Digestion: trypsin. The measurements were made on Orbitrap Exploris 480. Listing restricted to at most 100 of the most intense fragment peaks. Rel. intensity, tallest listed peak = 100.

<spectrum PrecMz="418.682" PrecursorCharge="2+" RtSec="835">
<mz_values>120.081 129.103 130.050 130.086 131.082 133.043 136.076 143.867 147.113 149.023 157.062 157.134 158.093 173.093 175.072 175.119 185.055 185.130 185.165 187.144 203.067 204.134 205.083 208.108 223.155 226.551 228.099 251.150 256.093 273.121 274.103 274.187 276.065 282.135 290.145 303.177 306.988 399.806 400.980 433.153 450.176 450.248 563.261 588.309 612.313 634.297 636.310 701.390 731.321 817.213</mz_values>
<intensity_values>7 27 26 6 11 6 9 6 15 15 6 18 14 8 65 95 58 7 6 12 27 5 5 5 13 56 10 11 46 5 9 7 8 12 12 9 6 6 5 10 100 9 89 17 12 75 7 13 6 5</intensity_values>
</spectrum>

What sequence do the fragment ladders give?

Precursor m/z 418.682, charge 2+, neutral mass 835.349 Da.

We read the y series from the C-terminus, starting from water plus a proton (19.018):
y1 175.119: +156.101 = R
y2 290.145: +115.026 = D
y3 450.176: +160.031 = C(+57.02)
y4 563.261: +113.085 = L/I
y5 634.297: +71.036 = A
Gap between the last y ion and the whole peptide (MH+): 202.06 = possibly A + M, or D + S (order not shown)

Take a proton (1.007) as the start and read the b series from the N-terminus:
b2 203.067: +202.060 = possibly A + M, or D + S (order not shown)
b3 274.103: +71.036 = A

These singly charged ions give only part of the sequence: (202.060 Da)ALC(cam)DR. Mass does not tell L from I, so L stands for either.

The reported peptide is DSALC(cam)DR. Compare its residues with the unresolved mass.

Gap 202.060 -> DS (202.059)
Its calculated mass is 835.349 Da, and the precursor gives 835.349.

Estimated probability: 0.95
Fragment assignments: 175.119 (y1) | 290.145 (y2) | 450.176 (y3) | 563.261 (y4) | 282.135 (y4++) | 634.297 (y5) | 203.067 (b2) | 274.103 (b3) | 158.093 (y1-NH3) | 273.121 (y2-NH3) | 433.153 (y3-NH3) | 185.055 (b2-H2O) | 256.093 (b3-H2O) | 175.072 (a2) | 157.134 (internal AL-CO) | 185.130 (internal AL) | 276.065 (internal C(cam)D) | 133.043 (immonium C(cam))